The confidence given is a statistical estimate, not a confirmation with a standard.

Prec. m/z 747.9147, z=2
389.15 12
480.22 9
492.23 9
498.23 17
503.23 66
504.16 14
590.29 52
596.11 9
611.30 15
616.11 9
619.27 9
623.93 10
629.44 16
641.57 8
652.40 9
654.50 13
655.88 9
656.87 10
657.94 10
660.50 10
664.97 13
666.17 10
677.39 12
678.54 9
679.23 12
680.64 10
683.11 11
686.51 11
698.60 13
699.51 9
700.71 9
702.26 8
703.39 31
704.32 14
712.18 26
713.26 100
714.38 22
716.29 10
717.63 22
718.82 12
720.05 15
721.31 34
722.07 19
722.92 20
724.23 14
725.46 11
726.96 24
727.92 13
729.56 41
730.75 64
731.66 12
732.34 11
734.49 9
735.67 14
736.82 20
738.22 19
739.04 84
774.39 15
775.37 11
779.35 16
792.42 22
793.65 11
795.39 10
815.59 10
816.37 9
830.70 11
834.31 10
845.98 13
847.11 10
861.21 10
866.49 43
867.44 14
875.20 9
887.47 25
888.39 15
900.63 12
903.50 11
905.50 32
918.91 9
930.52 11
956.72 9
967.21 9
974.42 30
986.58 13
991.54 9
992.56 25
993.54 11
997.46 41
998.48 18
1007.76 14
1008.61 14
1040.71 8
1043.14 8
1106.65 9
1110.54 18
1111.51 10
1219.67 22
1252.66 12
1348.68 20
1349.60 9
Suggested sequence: IATVLMYLSNIEK [0.99]
Formula: C68H115N15O20S
Bonds covered: 10 of 12
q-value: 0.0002
Stretches of unproven order: I1-A2, T3-V4
Interpreted peaks: y3+ = 389.15, b5-H2O+ = 480.22, b5+ = 498.23, y4+ = 503.23, y4+ iso1 = 504.16, y5+ = 590.29, b6-H2O+ = 611.30, b6+ = 629.44, y11++ = 655.88, y6+ = 703.39, y6+ iso1 = 704.32, prec-H2O++ = 739.04, b7-H2O+ = 774.39, b7+ = 792.42, y7+ = 866.49, y7+ iso1 = 867.44, b8-H2O+ = 887.47, b8-H2O+ iso1 = 888.39, b8+ = 905.50, b9+ = 992.56, b9+ iso1 = 993.54, y8+ = 997.46, y8+ iso1 = 998.48, b10+ = 1106.65, y9+ = 1110.54, y9+ iso1 = 1111.51, b11+ = 1219.67, b12+ = 1348.68, b12+ iso1 = 1349.60

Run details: The enzyme used for digestion was trypsin. Peptides were fragmented with CID. Fragments were measured at unit resolution, so match them within 0.5 m/z.